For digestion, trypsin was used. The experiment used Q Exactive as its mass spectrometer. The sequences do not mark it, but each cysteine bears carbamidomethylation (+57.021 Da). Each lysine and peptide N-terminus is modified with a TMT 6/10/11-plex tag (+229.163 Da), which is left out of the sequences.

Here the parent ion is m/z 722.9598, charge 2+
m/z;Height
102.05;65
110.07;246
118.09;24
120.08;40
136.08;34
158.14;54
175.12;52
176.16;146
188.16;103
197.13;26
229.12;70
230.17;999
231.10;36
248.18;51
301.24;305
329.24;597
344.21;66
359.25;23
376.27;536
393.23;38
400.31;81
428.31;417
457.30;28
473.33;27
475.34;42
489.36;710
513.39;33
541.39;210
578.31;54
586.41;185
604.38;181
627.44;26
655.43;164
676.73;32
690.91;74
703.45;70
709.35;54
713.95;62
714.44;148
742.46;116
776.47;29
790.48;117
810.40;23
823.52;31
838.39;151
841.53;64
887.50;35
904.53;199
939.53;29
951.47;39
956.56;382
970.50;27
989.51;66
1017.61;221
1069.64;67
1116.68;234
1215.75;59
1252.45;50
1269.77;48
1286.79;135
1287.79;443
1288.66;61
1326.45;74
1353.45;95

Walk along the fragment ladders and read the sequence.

The uncharged mass of the precursor at m/z 722.9598 (2+) is 1443.905 Da.

y series from the C-terminal end, starting value H2O + H+ (19.018):
y1 376.27: +357.25 = K(+229.16)
y2 489.36: +113.09 = L/I
y3 604.38: +115.02 = D
y4 703.45: +99.07 = V
y5 790.48: +87.03 = S
y6 904.53: +114.05 = N
y7 1017.61: +113.08 = L/I
y8 1116.68: +99.07 = V
MH+ minus the last y ion: 328.23 = V with the terminal +229.16

From the N-terminus, the b series, with one proton (1.007) as its origin:
b1 329.24: +328.23 = V with the terminal +229.16
b2 428.31: +99.07 = V
b3 541.39: +113.08 = L/I
b4 655.43: +114.04 = N
b5 742.46: +87.03 = S
b6 841.53: +99.07 = V
b7 956.56: +115.03 = D
b8 1069.64: +113.08 = L/I
MH+ minus water minus the last b ion: 357.26 = K(+229.16)

The matching sequence is VVLNSVDIK, which has a calculated mass of 1443.907 Da. These steps cannot tell L from I.

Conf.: 0.99
Assignments: 229.12 is internal DI | 230.17 is cleaved tag | 301.24 is a1 | 329.24 is b1 | 359.25 is y1-NH3 | 376.27 is y1 | 400.31 is a2 | 428.31 is b2 | 489.36 is y2 | 513.39 is a3 | 541.39 is b3 | 604.38 is y3 | 627.44 is a4 | 655.43 is b4 | 703.45 is y4 | 713.95 is precursor-H2O(2+) | 714.44 is precursor-NH3(2+) | 742.46 is b5 | 790.48 is y5 | 823.52 is b6-H2O | 841.53 is b6 | 887.50 is y6-NH3 | 904.53 is y6 | 939.53 is b7-NH3 | 956.56 is b7 | 1017.61 is y7 | 1069.64 is b8 | 1116.68 is y8